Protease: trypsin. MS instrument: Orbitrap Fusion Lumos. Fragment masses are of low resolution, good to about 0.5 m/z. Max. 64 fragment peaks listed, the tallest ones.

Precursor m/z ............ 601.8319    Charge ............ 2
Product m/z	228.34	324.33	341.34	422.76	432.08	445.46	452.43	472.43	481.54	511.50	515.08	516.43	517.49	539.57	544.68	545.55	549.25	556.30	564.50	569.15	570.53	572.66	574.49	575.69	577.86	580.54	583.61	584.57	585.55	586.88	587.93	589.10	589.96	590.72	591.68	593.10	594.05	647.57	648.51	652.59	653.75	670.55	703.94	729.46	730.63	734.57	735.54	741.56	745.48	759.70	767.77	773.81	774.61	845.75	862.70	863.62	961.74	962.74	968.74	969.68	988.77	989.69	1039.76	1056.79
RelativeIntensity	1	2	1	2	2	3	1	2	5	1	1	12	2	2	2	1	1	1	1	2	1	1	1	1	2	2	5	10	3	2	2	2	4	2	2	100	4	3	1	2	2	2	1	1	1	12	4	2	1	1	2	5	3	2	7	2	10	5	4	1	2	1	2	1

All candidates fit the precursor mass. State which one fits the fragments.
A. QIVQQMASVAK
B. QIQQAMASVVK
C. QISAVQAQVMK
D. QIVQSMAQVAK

D, that is, QIVQSMAQVAK.

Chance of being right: 99%
Peak labels:
432.08,y8(2+)
445.46,y4
481.54,y9(2+)
516.43,y5
517.49,y5 isotope
593.10,precursor-18(2+)
647.57,y6
648.51,y6 isotope
734.57,y7
735.54,y7 isotope
741.56,b7-17
862.70,y8
863.62,y8 isotope
961.74,y9
962.74,y9 isotope
968.74,b9-17
969.68,b9-17 isotope
1039.76,b10-17